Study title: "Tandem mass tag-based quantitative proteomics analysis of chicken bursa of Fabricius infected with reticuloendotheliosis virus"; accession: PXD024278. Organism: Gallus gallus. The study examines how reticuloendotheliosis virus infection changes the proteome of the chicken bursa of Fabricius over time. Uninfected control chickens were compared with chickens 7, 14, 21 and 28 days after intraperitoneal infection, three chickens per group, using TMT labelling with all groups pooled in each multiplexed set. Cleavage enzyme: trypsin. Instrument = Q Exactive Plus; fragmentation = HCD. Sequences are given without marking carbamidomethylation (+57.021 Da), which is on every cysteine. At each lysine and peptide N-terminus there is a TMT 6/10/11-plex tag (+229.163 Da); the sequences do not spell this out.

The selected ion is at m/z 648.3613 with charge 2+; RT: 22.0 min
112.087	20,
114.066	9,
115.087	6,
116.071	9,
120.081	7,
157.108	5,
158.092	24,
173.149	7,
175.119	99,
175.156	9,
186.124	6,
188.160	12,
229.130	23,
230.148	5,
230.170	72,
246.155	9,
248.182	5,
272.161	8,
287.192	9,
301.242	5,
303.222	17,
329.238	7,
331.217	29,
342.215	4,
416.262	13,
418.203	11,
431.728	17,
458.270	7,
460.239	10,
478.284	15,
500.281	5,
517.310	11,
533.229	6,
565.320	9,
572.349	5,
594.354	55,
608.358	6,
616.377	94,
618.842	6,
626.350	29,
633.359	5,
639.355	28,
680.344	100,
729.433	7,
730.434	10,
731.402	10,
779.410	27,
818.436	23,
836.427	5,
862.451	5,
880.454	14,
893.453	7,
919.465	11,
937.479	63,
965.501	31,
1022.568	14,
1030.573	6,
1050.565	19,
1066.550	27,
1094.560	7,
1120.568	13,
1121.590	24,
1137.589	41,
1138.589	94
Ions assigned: 680.344 (b4); 175.119 (y1); 616.377 (y6); 230.170 (whole tag); 937.479 (b7); 965.501 (y9); 331.217 (b1); 639.355 (precursor-H2O^2+); 779.410 (b5); 158.092 (y1-NH3); 1121.590 (b9); 818.436 (y8); 229.130 (y2-NH3); 112.087 (imm(R-NH3)); 1050.565 (b8); 303.222 (a1); 478.284 (b2); 880.454 (b6); 1022.568 (a8); 416.262 (y4); 517.310 (y5); 919.465 (b7-H2O); 731.402 (y7); 246.155 (y2); 565.320 (b3); 272.161 (internal TGL); 120.081 (imm(F)); 500.281 (y5-NH3); 862.451 (b6-H2O); 157.108 (y1-H2O); 342.215 (y3-NH3)
Proposed peptide: TFSDVTGLAR
Match probability: 99%
Molecular formula: C54[13C]4H95N14[15N]O18
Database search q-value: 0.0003
Protein match: Laminin subunit gamma 1 (LAMC1, A0A8V0YHZ7)
Residues: 1444-1453
Taxon: Gallus gallus
Neutral mass: 1294.708 Da